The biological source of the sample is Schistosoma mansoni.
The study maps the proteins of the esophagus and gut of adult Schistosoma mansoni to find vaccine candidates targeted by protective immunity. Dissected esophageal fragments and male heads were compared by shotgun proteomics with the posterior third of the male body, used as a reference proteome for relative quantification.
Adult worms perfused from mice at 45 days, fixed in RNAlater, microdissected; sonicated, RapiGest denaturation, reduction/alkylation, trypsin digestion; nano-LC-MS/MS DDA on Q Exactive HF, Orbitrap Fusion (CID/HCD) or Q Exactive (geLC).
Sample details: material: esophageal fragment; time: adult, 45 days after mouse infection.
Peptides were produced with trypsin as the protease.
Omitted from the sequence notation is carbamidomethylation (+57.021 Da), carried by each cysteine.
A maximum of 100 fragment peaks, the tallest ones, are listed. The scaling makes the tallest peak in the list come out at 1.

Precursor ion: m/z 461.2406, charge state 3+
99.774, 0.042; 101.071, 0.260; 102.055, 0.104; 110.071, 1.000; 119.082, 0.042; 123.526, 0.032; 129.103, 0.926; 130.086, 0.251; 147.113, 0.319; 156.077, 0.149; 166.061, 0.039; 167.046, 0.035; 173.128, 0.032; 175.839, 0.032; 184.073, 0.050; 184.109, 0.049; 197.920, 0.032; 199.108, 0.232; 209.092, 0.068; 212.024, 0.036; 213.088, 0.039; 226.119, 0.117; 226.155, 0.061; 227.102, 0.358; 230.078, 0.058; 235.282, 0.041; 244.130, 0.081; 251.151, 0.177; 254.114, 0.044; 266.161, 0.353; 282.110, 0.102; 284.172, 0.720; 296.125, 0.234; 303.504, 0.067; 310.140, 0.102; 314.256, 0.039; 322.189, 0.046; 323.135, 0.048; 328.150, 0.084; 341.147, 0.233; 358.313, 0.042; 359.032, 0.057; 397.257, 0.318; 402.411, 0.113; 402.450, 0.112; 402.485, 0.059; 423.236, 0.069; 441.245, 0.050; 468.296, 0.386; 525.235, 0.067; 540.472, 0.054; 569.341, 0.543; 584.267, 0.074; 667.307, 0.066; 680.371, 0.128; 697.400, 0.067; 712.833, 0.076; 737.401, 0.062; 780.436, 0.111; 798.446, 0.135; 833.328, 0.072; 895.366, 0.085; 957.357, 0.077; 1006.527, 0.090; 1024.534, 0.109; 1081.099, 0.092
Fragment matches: 147.113 is y1 | 284.172 is y2 | 397.257 is y3 | 468.296 is y4 | 569.341 is y5 | 697.400 is y6 | 798.446 is y7 | 1024.534 is y9 | 230.078 is b2 | 584.267 is b5 | 129.103 is y1-18 | 130.086 is y1-17 | 266.161 is y2-18 | 680.371 is y6-17 | 780.436 is y7-18 | 1006.527 is y9-18 | 341.147 is b3-17 | 667.307 is b6-18 | 199.108 is int. PE-28 | 209.092 is int. PE-18 | 226.155 is int. KP | 227.102 is int. PE | 244.130 is int. DK | 251.151 is int. IH | 310.140 is int. PET-18 | 322.189 is int. AIH | 328.150 is int. PET | 423.236 is int. TAIH | 101.071 is imm. Q | 102.055 is imm. E | 110.071 is imm. H
Interpretation: NDKPETQTAIHK (almost certain, 99%)
Chemical formula: C58H96N18O21; Error: +0.2 ppm; Backbone bonds with an ion: 9 of 11; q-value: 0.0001; Protein's organism: Schistosoma mansoni; Neutral mass: 1380.700 Da; Residues the ladder does not order: N1-D2, P4-E5